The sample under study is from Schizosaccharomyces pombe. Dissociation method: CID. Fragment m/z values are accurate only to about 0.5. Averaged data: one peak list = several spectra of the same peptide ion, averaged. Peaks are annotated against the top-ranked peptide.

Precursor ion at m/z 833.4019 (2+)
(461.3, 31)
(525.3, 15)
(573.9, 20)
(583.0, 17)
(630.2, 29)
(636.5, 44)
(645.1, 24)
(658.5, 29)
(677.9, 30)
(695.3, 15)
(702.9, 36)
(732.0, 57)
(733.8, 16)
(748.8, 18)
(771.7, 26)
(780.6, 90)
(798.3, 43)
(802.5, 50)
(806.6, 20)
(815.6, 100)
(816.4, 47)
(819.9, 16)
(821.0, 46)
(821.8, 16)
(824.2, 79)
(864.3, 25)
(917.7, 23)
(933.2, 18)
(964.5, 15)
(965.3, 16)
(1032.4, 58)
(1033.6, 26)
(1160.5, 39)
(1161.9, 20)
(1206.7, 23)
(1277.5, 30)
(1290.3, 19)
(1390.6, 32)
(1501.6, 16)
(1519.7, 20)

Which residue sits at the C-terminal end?
The residue is lysine (K).

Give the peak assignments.
802.5: y7; 917.7: y8; 1032.4: y9; 1160.5: y10; 702.9: y12²⁺; 864.3: b8; 965.3: b9; 1206.7: b11; 1277.5: b12; 1390.6: b13; 1519.7: b14; 1501.6: b14-H2O; 824.2: precursor-H2O²⁺; 1033.6: y9 iso1

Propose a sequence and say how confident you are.
GFGDEKDDTQIALEK 99%

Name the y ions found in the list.
y7, y8, y9, y10 and y12.

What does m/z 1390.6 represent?
The ion at m/z 1390.6 is b13, corresponding to the first 13 residues (GFGDEKDDTQIAL), charge 1+.

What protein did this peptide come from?
La protein homolog (sla1, P87058), residues 160 to 174.